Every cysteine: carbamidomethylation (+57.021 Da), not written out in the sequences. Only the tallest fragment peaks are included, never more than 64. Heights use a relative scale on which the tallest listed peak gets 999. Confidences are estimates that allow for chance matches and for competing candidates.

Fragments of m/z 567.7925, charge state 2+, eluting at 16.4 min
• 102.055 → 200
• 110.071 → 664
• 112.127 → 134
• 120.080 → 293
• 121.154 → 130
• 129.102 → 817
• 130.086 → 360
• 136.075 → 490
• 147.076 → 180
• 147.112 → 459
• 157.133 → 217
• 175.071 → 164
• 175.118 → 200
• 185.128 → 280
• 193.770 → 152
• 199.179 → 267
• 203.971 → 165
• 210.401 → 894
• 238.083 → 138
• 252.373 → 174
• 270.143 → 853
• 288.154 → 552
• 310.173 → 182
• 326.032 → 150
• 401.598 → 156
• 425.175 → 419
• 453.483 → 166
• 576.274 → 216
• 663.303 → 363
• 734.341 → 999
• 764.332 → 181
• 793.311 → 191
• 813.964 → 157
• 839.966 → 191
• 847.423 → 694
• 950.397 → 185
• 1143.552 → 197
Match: SSLIASHEYK
Confidence in the match: 0.99
Lower-ranked matches: nothing close
Mods: none; Precursor mass error: -1.1 ppm; Intensity explained: 66%; Bond coverage: 7 of 9; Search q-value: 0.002; Neutral mass: 1133.570 Da; Specificity: one end was not made by the enzyme
Marked peaks:
• 102.055 → 200 <imm E>
• 110.071 → 664 <imm H>
• 112.127 → 134 <none>
• 120.080 → 293 <none>
• 121.154 → 130 <none>
• 129.102 → 817 <y1-H2O>
• 130.086 → 360 <y1-NH3>
• 136.075 → 490 <imm Y>
• 147.076 → 180 <a2>
• 147.112 → 459 <y1>
• 157.133 → 217 <internal-IA-CO>
• 175.071 → 164 <b2>
• 175.118 → 200 <none>
• 185.128 → 280 <internal-IA>
• 193.770 → 152 <none>
• 199.179 → 267 <none>
• 203.971 → 165 <none>
• 210.401 → 894 <none>
• 238.083 → 138 <none>
• 252.373 → 174 <none>
• 270.143 → 853 <b3-H2O>
• 288.154 → 552 <b3>
• 310.173 → 182 <y2>
• 326.032 → 150 <none>
• 401.598 → 156 <none>
• 425.175 → 419 <internal-ASHE>
• 453.483 → 166 <none>
• 576.274 → 216 <y4>
• 663.303 → 363 <y5>
• 734.341 → 999 <y6>
• 764.332 → 181 <none>
• 793.311 → 191 <none>
• 813.964 → 157 <none>
• 839.966 → 191 <none>
• 847.423 → 694 <y7>
• 950.397 → 185 <none>
• 1143.552 → 197 <none>

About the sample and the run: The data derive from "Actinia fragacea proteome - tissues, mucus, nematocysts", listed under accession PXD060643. Derived from Actinia fragacea. Conditions of this sample: extract: SDT buffer protein extract, trypsin digest. Proteolysis was carried out with trypsin. Acquired on Q Exactive HF.